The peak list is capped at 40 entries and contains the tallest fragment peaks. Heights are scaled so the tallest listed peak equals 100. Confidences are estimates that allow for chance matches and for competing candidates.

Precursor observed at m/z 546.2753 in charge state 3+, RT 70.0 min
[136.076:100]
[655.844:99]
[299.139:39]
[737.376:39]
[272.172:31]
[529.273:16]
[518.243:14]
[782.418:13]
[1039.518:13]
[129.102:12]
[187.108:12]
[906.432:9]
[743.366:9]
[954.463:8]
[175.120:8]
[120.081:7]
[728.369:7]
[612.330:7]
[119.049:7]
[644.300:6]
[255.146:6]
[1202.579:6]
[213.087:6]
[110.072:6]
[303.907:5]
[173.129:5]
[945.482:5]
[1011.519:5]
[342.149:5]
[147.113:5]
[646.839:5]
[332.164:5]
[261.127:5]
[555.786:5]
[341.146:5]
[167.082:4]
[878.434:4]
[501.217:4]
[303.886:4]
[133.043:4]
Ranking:
1) YYSIRGPGVDQEPR, very high
Formula: C72H109N21O23 | Precursor error: +2.2 ppm | Bond coverage: 10 of 13 | Organism: Homo sapiens | Residues the ladder does not order: G6-G8, Q11-E12
Interpreted peaks: 136.076: imm(Y) | 175.120: y1 | 255.146: y2-NH3 | 272.172: y2 | 299.139: a2 | 529.273: y4 | 555.786: y10²⁺ | 612.330: y11²⁺ | 644.300: y5 | 646.839: y12-H2O²⁺ | 655.844: y12²⁺ | 728.369: y13-H2O²⁺ | 737.376: y13²⁺ | 743.366: y6 | 954.463: y9

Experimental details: The sample derives from Homo sapiens. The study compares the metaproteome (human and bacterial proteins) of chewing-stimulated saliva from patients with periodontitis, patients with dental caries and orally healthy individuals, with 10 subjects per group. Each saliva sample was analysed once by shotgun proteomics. The technique used to fragment the peptides was HCD.